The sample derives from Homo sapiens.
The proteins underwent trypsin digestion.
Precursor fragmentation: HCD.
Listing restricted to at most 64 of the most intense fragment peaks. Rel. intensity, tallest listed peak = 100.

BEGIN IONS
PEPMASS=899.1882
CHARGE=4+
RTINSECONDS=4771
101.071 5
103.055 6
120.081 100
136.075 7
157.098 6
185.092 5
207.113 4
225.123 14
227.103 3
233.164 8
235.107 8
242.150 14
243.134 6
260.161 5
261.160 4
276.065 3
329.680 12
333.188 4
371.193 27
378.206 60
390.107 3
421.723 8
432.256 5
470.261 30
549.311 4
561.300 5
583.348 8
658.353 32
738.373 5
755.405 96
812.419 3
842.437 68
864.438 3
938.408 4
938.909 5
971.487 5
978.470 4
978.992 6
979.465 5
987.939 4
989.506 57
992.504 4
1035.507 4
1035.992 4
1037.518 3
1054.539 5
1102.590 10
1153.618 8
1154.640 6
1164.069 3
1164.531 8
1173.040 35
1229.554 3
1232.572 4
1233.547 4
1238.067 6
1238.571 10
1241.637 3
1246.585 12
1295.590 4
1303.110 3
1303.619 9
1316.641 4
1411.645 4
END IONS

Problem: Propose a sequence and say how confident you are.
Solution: (+42.01)-SLQVLNDKNVSNEKNTENC(+57.02)DFLFSPPEVTGR
Probability: 0.99

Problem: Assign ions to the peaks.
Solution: 333.188 = y3, 432.256 = y4, 561.300 = y5, 658.353 = y6, 329.680 = y6(2+), 755.405 = y7, 378.206 = y7(2+), 842.437 = y8, 421.723 = y8(2+), 989.506 = y9, 1102.590 = y10, 243.134 = b2, 371.193 = b3, 470.261 = b4, 583.348 = b5, 812.419 = b7, 1153.618 = b10, 1035.507 = b18(2+), 1173.040 = b20(2+), 1303.110 = b22(2+), 979.465 = b25(3+), 738.373 = y7-NH3, 971.487 = y9-H2O, 225.123 = b2-H2O, 1037.518 = b9-NH3, 1164.531 = b20-NH3(2+), 1238.067 = b21-NH3(2+), 1411.645 = b24-NH3(2+), 157.098 = internal-SP-CO, 185.092 = internal-SP, 207.113 = internal-FS-CO, 227.103 = internal-PE, 233.164 = internal-FL-CO, 235.107 = internal-FS, 242.150 = internal-LQ, 261.160 = internal-FL, 276.065 = internal-C(+57.02)D, 390.107 = internal-NC(+57.02)D, 101.071 = imm(Q), 120.081 = imm(F), 1238.571 = b21-NH3(2+) 13C, 1303.619 = b22(2+) 13C